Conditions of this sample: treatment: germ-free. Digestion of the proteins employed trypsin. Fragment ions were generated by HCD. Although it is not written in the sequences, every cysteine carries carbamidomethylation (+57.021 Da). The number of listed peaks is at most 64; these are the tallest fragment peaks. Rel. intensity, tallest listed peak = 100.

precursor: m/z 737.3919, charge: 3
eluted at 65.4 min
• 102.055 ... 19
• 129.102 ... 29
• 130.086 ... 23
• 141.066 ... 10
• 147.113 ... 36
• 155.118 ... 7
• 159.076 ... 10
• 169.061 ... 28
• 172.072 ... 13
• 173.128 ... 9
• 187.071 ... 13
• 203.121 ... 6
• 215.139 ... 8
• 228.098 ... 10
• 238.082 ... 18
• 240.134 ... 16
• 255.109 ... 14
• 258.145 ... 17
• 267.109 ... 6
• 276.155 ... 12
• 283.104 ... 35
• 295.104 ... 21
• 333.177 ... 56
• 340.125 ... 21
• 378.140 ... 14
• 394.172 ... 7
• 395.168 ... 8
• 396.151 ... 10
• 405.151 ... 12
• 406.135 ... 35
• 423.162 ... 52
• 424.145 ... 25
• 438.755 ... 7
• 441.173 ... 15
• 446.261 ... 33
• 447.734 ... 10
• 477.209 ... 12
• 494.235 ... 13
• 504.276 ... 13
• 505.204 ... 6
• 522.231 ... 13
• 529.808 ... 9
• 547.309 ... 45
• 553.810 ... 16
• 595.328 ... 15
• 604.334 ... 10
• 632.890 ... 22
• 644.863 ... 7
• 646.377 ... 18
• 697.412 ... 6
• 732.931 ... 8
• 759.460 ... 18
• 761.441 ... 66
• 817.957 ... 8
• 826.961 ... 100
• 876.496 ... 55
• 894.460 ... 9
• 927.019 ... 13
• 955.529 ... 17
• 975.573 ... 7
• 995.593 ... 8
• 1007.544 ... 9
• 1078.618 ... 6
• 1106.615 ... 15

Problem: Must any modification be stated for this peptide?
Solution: Negative.

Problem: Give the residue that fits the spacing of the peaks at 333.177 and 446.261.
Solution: Observed difference: 113.084. Matching residue: leucine or isoleucine (L/I). Residue mass: 113.084.

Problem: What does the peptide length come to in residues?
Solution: Residues: 21.

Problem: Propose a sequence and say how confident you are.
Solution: EGNGTVMGAEIRHVLVTLGEK
Certainty: 99%

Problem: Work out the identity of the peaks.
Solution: y1 at 147.113; y2 at 276.155; y3 at 333.177; y4 at 446.261; y5 at 547.309; y6 at 646.377; y7 at 759.460; y9 at 995.593; y11^2+ at 632.890; y12^2+ at 697.412; y13^2+ at 732.931; y14^2+ at 761.441; y15^2+ at 826.961; y16^2+ at 876.496; y17^2+ at 927.019; y18^2+ at 955.529; b2 at 187.071; y1-H2O at 129.102; y1-NH3 at 130.086; y2-H2O at 258.145; y15-H2O^2+ at 817.957; b2-H2O at 169.061; b3-H2O at 283.104; b4-H2O at 340.125; b5-H2O at 441.173; a1 at 102.055; a2 at 159.076; int. GN at 172.072; int. TL at 215.139

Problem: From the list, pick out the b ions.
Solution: b2.

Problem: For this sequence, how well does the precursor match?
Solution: The m/z should be 737.3914 in theory, so the error is +0.6 ppm.